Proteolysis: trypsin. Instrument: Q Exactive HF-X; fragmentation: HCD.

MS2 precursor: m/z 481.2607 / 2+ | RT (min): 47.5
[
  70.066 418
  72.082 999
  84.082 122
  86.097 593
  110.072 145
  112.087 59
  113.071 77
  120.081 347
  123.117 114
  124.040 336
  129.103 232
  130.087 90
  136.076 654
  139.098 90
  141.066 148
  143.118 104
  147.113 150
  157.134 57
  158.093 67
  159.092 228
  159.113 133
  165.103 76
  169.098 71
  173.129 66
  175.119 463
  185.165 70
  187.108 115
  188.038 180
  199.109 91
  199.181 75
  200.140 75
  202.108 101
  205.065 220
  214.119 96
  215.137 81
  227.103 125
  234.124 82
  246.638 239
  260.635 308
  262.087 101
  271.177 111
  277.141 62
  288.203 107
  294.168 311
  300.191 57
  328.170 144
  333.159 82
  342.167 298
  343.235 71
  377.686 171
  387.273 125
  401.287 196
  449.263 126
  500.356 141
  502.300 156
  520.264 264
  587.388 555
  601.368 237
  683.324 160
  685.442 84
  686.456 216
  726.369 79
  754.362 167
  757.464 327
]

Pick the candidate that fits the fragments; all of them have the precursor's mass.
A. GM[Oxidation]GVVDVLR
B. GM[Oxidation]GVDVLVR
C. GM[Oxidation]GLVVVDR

Option A: GM[Oxidation]GVVDVLR. Matches among the b and y ions: 8 for A, 6 for B and 4 for C.

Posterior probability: 0.99
What each peak is: 72.082 = imm(V); 86.097 = imm(L/I); 112.087 = imm(R-NH3); 141.066 = b2-CH4SO; 158.093 = y1-NH3; 175.119 = y1; 205.065 = b2; 262.087 = b3; 271.177 = y2-NH3; 288.203 = y2; 387.273 = y3; 449.263 = precursor-CH4SO++; 502.300 = y4; 601.368 = y5; 757.464 = y7
Likely co-fragmented peptide: RHPEYAVSVLLR (3+), giving 294.168 = b2; 401.287 = y3; 500.356 = y4; 520.264 = b4; 587.388 = y5; 683.324 = b5; 686.456 = y6; 754.362 = b6